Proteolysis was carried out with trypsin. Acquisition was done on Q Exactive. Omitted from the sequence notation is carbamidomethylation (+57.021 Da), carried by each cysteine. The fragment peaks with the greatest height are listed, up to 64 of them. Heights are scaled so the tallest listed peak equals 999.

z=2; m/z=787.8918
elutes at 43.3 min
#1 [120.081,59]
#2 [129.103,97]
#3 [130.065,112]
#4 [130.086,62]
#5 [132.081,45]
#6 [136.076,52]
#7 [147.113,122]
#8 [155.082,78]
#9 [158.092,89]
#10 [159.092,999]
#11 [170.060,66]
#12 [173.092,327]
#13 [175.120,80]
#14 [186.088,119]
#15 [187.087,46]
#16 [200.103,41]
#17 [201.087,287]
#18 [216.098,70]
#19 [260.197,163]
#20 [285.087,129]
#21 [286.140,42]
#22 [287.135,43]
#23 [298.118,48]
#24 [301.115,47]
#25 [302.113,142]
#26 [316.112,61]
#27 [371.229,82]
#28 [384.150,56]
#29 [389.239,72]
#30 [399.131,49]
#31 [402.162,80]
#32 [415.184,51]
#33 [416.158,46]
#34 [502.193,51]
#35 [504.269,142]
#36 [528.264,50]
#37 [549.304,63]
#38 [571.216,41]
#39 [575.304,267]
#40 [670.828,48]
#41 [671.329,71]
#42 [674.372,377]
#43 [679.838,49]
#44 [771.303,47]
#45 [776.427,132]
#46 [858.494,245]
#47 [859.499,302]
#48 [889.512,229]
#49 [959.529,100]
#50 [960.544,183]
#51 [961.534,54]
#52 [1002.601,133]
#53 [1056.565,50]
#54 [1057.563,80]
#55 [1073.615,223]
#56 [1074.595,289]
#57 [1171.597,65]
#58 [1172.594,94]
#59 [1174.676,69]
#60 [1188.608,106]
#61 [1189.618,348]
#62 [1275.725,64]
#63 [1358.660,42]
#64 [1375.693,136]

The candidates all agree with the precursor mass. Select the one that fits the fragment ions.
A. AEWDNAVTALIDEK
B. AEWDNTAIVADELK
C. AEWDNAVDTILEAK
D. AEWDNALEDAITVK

B, namely AEWDNTAIVADELK. Number of matched b and y ions: 6 for A, 10 for B, 5 for C and 5 for D.

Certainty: 99%
Assigned peaks: 129.103: y_1-H2O+, 130.086: y_1-NH3+, 147.113: y_1+, 159.092: imm(W), 173.092: a_2+, 201.087: b_2+, 216.098: internal-NT, 260.197: y_2+, 286.140: internal-VAD, 287.135: internal-NTA, 302.113: internal-WD, 316.112: internal-ADE, 371.229: y_3-H2O+, 389.239: y_3+, 402.162: internal-DNTA, 415.184: internal-VADE, 416.158: internal-WDN, 502.193: b_4+, 504.269: y_4+, 575.304: y_5+, 674.372: y_6+, 858.494: y_8+, 1056.565: y_10-NH3+, 1188.608: y_11+